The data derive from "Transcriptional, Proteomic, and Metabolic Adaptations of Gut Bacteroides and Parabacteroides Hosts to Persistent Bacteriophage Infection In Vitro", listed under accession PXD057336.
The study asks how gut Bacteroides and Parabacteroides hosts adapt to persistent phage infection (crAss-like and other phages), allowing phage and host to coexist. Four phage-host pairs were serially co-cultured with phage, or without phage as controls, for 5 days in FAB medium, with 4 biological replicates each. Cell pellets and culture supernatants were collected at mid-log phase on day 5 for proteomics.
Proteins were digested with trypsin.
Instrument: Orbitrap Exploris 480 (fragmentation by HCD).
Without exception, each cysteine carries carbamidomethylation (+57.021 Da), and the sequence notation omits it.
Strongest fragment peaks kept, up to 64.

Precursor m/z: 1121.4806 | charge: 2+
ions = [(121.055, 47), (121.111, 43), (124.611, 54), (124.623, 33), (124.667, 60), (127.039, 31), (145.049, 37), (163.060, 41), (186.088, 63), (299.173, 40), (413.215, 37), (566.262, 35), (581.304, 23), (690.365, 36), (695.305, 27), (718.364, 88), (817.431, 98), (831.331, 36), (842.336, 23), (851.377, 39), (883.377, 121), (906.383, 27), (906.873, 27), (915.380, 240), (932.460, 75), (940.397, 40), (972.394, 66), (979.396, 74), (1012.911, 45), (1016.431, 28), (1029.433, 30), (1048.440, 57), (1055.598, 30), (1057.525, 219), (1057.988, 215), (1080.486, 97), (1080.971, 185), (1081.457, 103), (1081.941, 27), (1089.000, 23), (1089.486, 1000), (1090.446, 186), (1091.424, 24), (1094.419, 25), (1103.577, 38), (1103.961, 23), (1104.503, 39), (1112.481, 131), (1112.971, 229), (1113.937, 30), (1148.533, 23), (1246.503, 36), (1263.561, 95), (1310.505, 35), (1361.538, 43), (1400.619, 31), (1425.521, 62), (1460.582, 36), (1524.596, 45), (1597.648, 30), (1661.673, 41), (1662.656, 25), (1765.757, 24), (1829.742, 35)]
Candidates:
1. ANINPAHVDSEDHM[Oxidation]ESNM[Oxidation]AK (confidence 99%)
Calculated monoisotopic mass: 2240.9426 Da
Precursor error: +1.8 ppm
Explained intensity: 63%
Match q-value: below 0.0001
Protein's organism: Bacteroides intestinalis
Peak labels: 566.262 [y(5)+], 695.305 [y(6)+], 842.336 [y(7)+], 979.396 [y(8)+], 1094.419 [y(9)+], 1310.505 [y(11)+], 1425.521 [y(12)+], 1524.596 [y(13)+], 1661.673 [y(14)+], 831.331 [y(14)++], 1829.742 [y(16)+], 915.380 [y(16)++], 972.394 [y(17)++], 186.088 [b(2)+], 299.173 [b(3)+], 413.215 [b(4)+], 581.304 [b(6)+], 718.364 [b(7)+], 817.431 [b(8)+], 932.460 [b(9)+], 1148.533 [b(11)+], 1263.561 [b(12)+], 1400.619 [b(13)+], 1012.911 [b(18)++], 1246.503 [y(11)-CH4SO+], 1361.538 [y(12)-CH4SO+], 1597.648 [y(14)-CH4SO+], 1765.757 [y(16)-CH4SO+], 883.377 [y(16)-CH4SO++], 906.873 [y(16)-NH3++], 940.397 [y(17)-CH4SO++], 690.365 [a(7)+], 1089.486 [precursor-CH4SO++], 1112.481 [precursor-H2O++], 1112.971 [precursor-NH3++]